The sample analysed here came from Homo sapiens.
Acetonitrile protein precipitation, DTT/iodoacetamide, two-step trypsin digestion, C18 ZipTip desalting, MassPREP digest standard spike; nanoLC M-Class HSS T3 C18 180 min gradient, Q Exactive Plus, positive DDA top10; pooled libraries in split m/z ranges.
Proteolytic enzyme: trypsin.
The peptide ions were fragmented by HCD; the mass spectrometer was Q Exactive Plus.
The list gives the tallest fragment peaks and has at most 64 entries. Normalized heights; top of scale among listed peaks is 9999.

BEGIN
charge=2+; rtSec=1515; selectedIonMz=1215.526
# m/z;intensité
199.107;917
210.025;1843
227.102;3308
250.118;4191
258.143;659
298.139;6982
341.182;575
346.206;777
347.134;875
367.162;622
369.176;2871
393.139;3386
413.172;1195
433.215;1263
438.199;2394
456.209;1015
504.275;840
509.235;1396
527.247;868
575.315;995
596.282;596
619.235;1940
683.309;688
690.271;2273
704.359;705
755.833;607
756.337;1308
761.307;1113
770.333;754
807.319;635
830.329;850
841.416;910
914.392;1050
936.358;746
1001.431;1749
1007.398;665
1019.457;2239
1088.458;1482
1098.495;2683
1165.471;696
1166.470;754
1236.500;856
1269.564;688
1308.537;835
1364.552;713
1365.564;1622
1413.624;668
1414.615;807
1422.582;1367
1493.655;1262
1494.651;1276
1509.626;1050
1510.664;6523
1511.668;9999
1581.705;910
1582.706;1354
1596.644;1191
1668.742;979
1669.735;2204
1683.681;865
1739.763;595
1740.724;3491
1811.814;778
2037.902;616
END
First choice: AFGGSGGRGSSSGGGYSSGSSSYGSGGR
Confidence: good
Alternatives: -
PTMs: none; Formula: C96H144N34O41; Theoretical neutral mass: 2429.0228 Da; Share of listed intensity explained: 18%; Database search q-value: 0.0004; Protein match: Keratin, type II cytoskeletal 2 epidermal (KRT2, P35908); Species: Homo sapiens; Precursor neutral mass: 2429.037 Da; Cleavage: one end was not made by the enzyme; Order taken from the database: A1-R8, G15-Y16, G19-S20, G24-R28
Labelled peaks: 433.22 y5; 596.28 y6; 683.31 y7; 770.33 y8; 914.39 y10; 1001.43 y11; 1088.46 y12; 1308.54 y14; 1365.56 y15; 1422.58 y16; 1509.63 y17; 1596.64 y18; 1683.68 y19; 1740.72 y20